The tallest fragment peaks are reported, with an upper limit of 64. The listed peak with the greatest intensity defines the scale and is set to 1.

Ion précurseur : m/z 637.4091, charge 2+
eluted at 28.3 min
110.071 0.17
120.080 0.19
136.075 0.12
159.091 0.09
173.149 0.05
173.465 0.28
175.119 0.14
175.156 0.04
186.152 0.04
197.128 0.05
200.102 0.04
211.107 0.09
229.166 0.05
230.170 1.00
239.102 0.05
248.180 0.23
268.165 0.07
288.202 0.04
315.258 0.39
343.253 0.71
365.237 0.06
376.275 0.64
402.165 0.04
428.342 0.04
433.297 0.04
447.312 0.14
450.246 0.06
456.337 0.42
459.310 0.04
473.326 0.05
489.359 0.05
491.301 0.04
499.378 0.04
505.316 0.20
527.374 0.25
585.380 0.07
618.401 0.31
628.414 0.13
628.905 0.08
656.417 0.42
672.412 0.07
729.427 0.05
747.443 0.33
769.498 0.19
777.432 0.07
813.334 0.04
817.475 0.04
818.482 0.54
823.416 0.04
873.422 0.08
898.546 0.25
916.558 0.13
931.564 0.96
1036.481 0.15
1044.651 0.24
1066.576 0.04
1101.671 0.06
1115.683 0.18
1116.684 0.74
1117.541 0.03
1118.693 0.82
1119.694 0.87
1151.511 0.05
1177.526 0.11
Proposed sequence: [TMT6plex]-ILAELEK[TMT6plex]
Probability correct: 0.60
Runners-up: [TMT6plex]-LLAEIEK[TMT6plex] 0.30; [TMT6plex]-LLAELEK[TMT6plex] 0.05
The sequence fits with Ile and with Leu.
Peak assignments (best match): whole tag at 230.170, a1 at 315.258, b1 at 343.253, y1 at 376.275, a2 at 428.342, b2 at 456.337, a3 at 499.378, y2 at 505.316, b3 at 527.374, y3 at 618.401, b4 at 656.417, y4-18 at 729.427, y4 at 747.443, b5 at 769.498, y5 at 818.482, b6 at 898.546, y6 at 931.564

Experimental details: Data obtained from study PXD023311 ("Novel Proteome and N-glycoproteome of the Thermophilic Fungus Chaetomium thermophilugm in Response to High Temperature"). Sample source (organism): Thermochaetoides thermophila. Conditions of this sample: strain: CGMCC 3.17990; material: mycelium; medium: CCM medium; time: 3 days growth; temperature: 30, 50 and 55 °C mixed in one TMT set; fraction: 2. Protein cleavage by trypsin. Peptides were fragmented with HCD and the spectra were recorded on Q Exactive Plus.